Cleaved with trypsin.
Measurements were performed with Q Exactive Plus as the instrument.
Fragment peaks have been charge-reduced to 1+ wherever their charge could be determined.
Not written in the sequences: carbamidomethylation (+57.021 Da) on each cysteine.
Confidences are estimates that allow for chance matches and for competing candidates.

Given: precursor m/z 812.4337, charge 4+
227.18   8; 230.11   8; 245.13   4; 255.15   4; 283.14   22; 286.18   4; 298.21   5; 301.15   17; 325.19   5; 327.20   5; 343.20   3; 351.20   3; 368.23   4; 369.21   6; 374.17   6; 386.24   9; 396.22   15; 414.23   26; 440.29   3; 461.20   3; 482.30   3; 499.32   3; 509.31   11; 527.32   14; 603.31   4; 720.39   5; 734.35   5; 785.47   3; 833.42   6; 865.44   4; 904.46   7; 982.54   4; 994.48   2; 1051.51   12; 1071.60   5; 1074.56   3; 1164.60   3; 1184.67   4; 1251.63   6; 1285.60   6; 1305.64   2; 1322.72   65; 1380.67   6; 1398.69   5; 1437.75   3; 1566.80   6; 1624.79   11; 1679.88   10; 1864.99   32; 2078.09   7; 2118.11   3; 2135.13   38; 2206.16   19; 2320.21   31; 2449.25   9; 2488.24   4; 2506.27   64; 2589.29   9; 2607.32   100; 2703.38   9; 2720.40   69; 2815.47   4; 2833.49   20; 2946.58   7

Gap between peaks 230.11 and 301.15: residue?
Measured gap 71.04 versus residue mass 71.04: a match to alanine (A).

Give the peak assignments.
y11 (1322.72); y12 (1437.75); y13 (1566.80); y14 (1679.88); y16 (1864.99); y17(2+) (982.54); y18 (2078.09); y19 (2135.13); y20 (2206.16); y21 (2320.21); y22 (2449.25); y23 (2506.27); y24 (2607.32); y25 (2720.40); y26 (2833.49); y27 (2946.58); b3 (230.11); b4 (301.15); b5 (414.23); b6 (527.32); y19-NH3 (2118.11); y23-H2O (2488.24); y24-H2O (2589.29); y25-NH3 (2703.38); y26-H2O (2815.47); b4-H2O (283.14); b5-H2O (396.22); b6-H2O (509.31); a5 (386.24); a6 (499.32); int. LI (227.18); int. TAL (286.18)

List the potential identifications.
#1 GATALIITGENAGNVGKIEDFREGLFSLPTR (prob. 0.98)